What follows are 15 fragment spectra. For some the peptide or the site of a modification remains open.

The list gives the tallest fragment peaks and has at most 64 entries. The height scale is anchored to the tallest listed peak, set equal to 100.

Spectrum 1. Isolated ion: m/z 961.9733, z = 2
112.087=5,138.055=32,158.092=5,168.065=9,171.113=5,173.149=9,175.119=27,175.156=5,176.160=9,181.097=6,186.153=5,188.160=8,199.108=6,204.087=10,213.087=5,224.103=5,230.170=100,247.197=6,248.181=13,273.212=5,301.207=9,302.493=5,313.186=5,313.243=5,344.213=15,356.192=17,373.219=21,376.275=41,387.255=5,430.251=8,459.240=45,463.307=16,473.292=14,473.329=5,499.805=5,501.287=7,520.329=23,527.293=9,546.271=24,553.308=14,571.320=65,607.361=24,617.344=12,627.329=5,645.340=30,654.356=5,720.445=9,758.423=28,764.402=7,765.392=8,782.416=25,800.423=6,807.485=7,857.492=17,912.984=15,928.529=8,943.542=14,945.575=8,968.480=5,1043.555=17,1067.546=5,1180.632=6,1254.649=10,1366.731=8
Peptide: (tmt)-NDSVIVADQT(ph)PTPTR
How sure: secure
PTMs: a TMT 6/10/11-plex tag on the N-terminus and phosphorylation on T10; Formula: C75[13C]4H133N21[15N]O31P; From protein: Cyclic AMP-dependent transcription factor ATF-2 (ATF2, P15336); Protein positions: 60-74; Measured neutral mass: 1921.932 Da
Fragment assignments:
175.119  y1
373.219  y3
571.320  y5
344.213  b1
459.240  b2
546.271  b3
645.340  b4
758.423  b5
857.492  b6
928.529  b7
1043.555  b8
158.092  y1-NH3
356.192  y3-NH3
553.308  y5-H2O
654.356  y6-H3PO4
782.416  y7-H3PO4
968.480  y9-H3PO4
1067.546  y10-H3PO4
1180.632  y11-H3PO4
1366.731  y13-H3PO4
627.329  b4-H2O
1254.649  b10-H3PO4
617.344  a4
912.984  parent-H3PO4++
171.113  int. VA
181.097  int. PT-H2O
199.108  int. PT
112.087  immonium R-NH3
230.170  intact tag

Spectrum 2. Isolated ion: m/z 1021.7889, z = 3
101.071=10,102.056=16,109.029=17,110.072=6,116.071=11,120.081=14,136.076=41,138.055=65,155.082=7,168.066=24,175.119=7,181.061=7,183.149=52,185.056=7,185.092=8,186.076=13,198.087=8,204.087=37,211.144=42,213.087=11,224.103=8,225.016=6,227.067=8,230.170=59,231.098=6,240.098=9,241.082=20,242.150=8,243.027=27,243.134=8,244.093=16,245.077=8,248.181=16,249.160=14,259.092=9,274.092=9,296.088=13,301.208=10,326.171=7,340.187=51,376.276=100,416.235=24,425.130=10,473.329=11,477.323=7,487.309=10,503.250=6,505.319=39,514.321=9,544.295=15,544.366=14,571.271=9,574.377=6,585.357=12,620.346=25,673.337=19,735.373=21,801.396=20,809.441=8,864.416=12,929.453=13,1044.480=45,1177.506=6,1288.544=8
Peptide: unidentified
Measured neutral mass: 3062.345 Da

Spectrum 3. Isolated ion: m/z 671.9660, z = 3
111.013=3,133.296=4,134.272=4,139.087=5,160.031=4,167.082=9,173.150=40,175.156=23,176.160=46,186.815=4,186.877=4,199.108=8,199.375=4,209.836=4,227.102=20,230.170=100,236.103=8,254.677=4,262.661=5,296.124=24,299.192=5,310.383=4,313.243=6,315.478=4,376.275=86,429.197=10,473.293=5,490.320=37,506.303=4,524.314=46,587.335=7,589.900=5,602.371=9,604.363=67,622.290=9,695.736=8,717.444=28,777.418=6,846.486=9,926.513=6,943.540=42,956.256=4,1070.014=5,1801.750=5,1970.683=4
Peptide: (tmt)-S(ph)RS(ph)PSS(ph)PELNNK(tmt)
How sure: favoured
Next best: (tmt)-S(ph)RS(ph)PS(ph)SPELNNK(tmt) (outside chance); (tmt)-S(ph)RSPS(ph)S(ph)PELNNK(tmt) (outside chance)
The doubt is over which residue is modified.
From protein: Serine/arginine repetitive matrix protein 2 (SRRM2, Q9UQ35); Protein positions: 1497-1508; Measured neutral mass: 2012.876 Da
Fragment assignments (first sequence):
376.275  y1
490.320  y2
604.363  y3
717.444  y4
846.486  y5
943.540  y6
473.293  y2-NH3
587.335  y3-NH3
926.513  y6-NH3
622.290  b3-H3PO4
230.170  intact tag

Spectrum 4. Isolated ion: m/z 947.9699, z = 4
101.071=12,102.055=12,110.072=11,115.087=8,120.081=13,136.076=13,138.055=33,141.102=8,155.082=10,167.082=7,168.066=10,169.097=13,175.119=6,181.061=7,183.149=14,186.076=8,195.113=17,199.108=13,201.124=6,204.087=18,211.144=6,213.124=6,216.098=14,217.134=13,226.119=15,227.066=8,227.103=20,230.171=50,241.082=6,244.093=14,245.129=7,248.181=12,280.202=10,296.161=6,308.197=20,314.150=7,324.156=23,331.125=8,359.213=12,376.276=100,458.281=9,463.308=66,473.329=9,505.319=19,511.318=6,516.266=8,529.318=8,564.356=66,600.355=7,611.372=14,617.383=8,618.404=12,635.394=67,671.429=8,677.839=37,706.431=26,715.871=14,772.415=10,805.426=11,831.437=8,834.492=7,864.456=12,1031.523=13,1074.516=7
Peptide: not identified
Measured neutral mass: 3787.850 Da

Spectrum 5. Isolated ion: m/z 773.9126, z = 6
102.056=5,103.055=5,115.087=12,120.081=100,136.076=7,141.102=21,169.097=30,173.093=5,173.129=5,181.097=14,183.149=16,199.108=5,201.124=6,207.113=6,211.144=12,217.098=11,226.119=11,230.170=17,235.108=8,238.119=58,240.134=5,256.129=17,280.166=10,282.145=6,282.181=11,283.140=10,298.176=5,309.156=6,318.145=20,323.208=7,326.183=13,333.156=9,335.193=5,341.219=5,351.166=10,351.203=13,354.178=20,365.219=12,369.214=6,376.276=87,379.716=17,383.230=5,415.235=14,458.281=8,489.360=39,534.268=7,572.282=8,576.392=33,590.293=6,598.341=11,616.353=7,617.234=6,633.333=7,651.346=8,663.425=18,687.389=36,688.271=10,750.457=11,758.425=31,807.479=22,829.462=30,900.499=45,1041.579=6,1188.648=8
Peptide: no confident match
Measured neutral mass: 4637.432 Da

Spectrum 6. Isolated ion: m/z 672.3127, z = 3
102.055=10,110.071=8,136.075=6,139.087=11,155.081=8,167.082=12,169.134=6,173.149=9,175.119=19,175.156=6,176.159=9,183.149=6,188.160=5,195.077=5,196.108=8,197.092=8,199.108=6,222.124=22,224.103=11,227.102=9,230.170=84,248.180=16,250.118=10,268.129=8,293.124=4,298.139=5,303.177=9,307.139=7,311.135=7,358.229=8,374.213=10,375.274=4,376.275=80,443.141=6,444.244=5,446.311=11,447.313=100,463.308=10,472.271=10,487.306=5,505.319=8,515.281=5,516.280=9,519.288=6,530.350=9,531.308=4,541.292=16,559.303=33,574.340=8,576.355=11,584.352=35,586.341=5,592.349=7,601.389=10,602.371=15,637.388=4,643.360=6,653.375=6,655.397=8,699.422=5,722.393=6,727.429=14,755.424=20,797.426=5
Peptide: (tmt)-QNSPVTS(ph)PGSS(ph)PLAQR
How sure: favoured
Next best: (tmt)-QNSPVT(ph)SPGSS(ph)PLAQR (outside chance)
The doubt is over which residue is modified.
From protein: E3 ubiquitin-protein ligase CBL-B (CBLB, Q13191); Protein positions: 474-489; Measured neutral mass: 2013.916 Da
Fragment assignments (first sequence):
175.119  y1
303.177  y2
374.213  y3
584.352  y5
358.229  b1
472.271  b2
559.303  b3
755.424  b5
653.375  y6-H3PO4
797.426  y8-H3PO4
541.292  b3-H2O
531.308  a3
727.429  a5
230.170  intact tag

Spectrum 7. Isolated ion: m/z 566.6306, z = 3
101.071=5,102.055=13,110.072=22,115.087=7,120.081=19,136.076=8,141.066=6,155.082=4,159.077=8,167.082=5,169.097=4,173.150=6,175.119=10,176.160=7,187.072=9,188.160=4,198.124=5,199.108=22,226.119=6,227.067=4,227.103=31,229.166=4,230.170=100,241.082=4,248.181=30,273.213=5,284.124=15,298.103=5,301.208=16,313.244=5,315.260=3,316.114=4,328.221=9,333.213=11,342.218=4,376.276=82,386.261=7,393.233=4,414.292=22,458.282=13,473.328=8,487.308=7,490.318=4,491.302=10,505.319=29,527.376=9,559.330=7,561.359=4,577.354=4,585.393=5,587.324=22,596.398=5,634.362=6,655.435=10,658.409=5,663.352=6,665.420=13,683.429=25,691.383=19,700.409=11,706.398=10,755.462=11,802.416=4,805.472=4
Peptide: (tmt)-ALLSS(ph)PEGEEK(tmt)
How sure: uncertain
Next best: (tmt)-ALLS(ph)SPEGEEK(tmt) (uncertain)
The doubt is over which residue is modified.
From protein: E3 ubiquitin-protein ligase MYCBP2 (MYCBP2, O75592); Protein positions: 3928-3938; Measured neutral mass: 1696.870 Da
Fragment assignments (first sequence):
376.276  y1
505.319  y2
634.362  y3
691.383  y4
301.208  b1
414.292  b2
527.376  b3
487.308  y2-H2O
802.416  y5-H2O
596.398  b4-H2O
683.429  b5-H3PO4
273.213  a1
284.124  int. PEG
298.103  int. EGE-H2O
316.114  int. EGE
102.055  immonium E
230.170  intact tag

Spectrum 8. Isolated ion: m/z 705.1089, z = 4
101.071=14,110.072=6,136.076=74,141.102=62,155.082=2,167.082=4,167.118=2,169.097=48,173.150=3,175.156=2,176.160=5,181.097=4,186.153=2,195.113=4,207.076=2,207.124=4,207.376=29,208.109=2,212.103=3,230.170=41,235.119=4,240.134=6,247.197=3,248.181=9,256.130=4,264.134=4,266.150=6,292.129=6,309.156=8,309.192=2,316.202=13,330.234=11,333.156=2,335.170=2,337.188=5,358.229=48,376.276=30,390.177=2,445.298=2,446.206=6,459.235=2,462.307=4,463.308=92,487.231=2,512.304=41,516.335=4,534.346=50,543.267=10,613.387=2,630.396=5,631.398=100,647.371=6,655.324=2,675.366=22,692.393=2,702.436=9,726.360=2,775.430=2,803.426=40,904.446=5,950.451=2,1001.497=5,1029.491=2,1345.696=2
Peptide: unknown
Measured neutral mass: 2816.406 Da

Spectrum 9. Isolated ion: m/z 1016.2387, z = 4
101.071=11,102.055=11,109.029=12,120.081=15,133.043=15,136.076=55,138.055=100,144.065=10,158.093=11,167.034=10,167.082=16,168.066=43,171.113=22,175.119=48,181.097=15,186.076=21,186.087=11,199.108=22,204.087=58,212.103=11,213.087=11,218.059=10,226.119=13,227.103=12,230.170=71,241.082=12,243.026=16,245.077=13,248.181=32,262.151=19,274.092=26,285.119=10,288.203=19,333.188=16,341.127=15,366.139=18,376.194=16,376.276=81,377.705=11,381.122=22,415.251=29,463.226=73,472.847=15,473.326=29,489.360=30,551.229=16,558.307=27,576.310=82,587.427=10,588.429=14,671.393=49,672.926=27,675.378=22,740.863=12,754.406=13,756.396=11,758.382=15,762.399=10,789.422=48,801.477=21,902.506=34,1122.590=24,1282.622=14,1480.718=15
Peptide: unknown
Measured neutral mass: 4060.926 Da

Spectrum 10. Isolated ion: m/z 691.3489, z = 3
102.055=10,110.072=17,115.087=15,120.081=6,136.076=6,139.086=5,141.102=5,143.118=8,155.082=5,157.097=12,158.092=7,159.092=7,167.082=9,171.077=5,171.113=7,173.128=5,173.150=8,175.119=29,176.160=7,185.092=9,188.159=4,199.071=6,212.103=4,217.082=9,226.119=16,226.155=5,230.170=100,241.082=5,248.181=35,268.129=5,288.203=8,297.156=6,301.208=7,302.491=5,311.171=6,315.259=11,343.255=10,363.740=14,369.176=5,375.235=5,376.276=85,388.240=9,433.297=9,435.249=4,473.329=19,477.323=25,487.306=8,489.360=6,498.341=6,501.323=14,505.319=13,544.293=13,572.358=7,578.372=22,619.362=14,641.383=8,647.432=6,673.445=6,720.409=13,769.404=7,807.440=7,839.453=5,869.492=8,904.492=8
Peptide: (tmt)-ASLAS(ph)LDSNPSTNEK(tmt)
How sure: probable
PTMs: a TMT 6/10/11-plex tag on the N-terminus, phosphorylation on S5 and a TMT 6/10/11-plex tag on K15; Formula: C78[13C]8H145N20[15N]2O34P; From protein: Dedicator of cytokinesis protein 10 (DOCK10, Q96BY6); Protein positions: 1288-1302; Measured neutral mass: 2071.025 Da
Fragment assignments:
376.276  y1
505.319  y2
619.362  y3
720.409  y4
807.440  y5
904.492  y6
301.208  b1
388.240  b2
501.323  b3
572.358  b4
487.306  y2-H2O
641.383  b5-H3PO4
869.492  b7-H3PO4
473.329  a3
102.055  immonium E
230.170  intact tag

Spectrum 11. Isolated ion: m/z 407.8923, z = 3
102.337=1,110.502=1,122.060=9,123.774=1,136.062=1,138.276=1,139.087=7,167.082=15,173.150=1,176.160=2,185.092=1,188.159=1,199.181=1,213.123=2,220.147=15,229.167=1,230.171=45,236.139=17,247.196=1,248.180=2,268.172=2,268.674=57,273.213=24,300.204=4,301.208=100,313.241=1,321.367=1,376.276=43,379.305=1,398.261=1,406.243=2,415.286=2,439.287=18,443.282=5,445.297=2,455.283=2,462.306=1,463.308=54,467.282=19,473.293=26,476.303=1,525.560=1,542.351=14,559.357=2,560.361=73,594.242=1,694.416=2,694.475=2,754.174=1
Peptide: (tmt)-APS(ph)PPSK(tmt)
How sure: secure
PTMs: a TMT 6/10/11-plex tag on the N-terminus, phosphorylation on S3 and a TMT 6/10/11-plex tag on K7; Formula: C46[13C]8H91N10[15N]2O17P; From protein: Cordon-bleu protein-like 1 (COBLL1, Q53SF7); Protein positions: 364-370; Measured neutral mass: 1220.655 Da
Fragment assignments:
376.276  y1
463.308  y2
560.361  y3
301.208  b1
398.261  b2
445.297  y2-H2O
542.351  y3-H2O
467.282  b3-H3PO4
273.213  a1
167.082  int. PS-H2O
185.092  int. PS
230.171  intact tag

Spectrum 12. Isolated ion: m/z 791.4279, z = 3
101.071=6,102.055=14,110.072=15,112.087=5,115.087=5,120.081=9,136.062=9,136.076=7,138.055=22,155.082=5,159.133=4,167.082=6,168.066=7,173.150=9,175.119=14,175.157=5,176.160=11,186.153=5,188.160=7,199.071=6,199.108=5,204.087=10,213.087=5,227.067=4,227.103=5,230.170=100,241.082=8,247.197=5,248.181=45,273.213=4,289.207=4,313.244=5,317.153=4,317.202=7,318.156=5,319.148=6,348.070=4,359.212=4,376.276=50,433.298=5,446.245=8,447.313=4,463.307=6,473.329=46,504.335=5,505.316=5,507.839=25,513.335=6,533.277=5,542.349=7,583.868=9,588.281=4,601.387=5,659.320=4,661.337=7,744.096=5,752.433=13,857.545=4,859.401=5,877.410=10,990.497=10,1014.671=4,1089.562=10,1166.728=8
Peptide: no reliable match
Measured neutral mass: 2371.262 Da

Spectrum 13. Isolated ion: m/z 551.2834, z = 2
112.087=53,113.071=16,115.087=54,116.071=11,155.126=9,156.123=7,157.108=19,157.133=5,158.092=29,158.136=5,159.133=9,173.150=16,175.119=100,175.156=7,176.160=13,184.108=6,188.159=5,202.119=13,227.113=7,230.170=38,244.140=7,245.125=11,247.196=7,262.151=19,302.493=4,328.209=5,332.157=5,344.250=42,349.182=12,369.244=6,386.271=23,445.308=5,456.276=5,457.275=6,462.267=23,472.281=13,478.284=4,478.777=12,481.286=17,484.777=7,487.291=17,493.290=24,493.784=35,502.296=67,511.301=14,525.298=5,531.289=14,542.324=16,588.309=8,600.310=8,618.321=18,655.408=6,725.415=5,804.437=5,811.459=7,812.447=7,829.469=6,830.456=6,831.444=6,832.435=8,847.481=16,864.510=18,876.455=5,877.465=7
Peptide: (tmt)-RSS(ph)LSSR
How sure: probable
PTMs: a TMT 6/10/11-plex tag on the N-terminus and phosphorylation on S3; Formula: C38[13C]4H78N14[15N]O17P; Measured neutral mass: 1100.552 Da
Fragment assignments:
175.119  y1
262.151  y2
349.182  y3
462.267  y4
386.271  b1
157.108  y1-H2O
158.092  y1-NH3
244.140  y2-H2O
245.125  y2-NH3
332.157  y3-NH3
531.289  y5-H3PO4
618.321  y6-H3PO4
456.276  b2-NH3
542.324  b3-H3PO4
655.408  b4-H3PO4
328.209  b4-H3PO4++
829.469  b6-H3PO4
445.308  a2
502.296  parent-H3PO4++
112.087  immonium R-NH3
230.170  intact tag

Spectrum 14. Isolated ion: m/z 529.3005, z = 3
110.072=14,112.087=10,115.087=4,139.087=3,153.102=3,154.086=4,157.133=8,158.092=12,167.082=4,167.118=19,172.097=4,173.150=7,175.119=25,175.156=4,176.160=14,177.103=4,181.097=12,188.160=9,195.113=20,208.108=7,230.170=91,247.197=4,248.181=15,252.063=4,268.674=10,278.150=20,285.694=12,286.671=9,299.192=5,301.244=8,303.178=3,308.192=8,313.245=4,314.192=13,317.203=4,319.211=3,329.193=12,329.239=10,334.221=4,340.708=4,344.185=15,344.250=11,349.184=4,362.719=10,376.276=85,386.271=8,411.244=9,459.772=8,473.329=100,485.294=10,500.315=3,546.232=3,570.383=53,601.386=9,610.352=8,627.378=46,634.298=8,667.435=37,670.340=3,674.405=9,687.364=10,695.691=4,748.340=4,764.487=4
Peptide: (tmt)-RTAS(ph)PPPPPK(tmt)
How sure: secure
PTMs: a TMT 6/10/11-plex tag on the N-terminus, phosphorylation on S4 and a TMT 6/10/11-plex tag on K10; Formula: C63[13C]8H119N16[15N]2O20P; From protein: Serine/arginine repetitive matrix protein 1 (SRRM1, Q8IYB3); Protein positions: 613-622; Measured neutral mass: 1584.880 Da
Fragment assignments:
376.276  y1
473.329  y2
570.383  y3
285.694  y3++
667.435  y4
334.221  y4++
764.487  y5
386.271  b1
627.378  b4-H3PO4
314.192  b4-H3PO4++
362.719  b5-H3PO4++
411.244  b6-H3PO4++
459.772  b7-H3PO4++
167.118  int. PP-CO
195.113  int. PP
112.087  immonium R-NH3
230.170  intact tag

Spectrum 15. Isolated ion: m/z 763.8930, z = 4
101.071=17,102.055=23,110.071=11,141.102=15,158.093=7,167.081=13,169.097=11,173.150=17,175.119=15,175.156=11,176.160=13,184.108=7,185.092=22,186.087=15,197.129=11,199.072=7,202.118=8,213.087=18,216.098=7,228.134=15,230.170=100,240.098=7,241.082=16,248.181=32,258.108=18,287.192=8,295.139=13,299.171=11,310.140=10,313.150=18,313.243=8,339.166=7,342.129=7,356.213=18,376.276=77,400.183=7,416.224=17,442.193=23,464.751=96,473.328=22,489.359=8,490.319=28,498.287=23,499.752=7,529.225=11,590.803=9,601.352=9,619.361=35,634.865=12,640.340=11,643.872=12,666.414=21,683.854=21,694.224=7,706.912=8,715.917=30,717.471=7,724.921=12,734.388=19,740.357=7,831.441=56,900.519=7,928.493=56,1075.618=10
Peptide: not identified
Measured neutral mass: 3051.543 Da

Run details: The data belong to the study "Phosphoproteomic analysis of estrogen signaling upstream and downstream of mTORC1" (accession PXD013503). Species sampled: Homo sapiens. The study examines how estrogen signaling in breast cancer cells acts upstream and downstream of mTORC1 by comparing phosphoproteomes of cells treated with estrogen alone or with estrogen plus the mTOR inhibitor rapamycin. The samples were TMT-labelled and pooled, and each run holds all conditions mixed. Cells digested with trypsin, TMT-labelled, phosphopeptide-enriched and fractionated; LC-MS/MS on a Q Exactive. The instrument used was Q Exactive.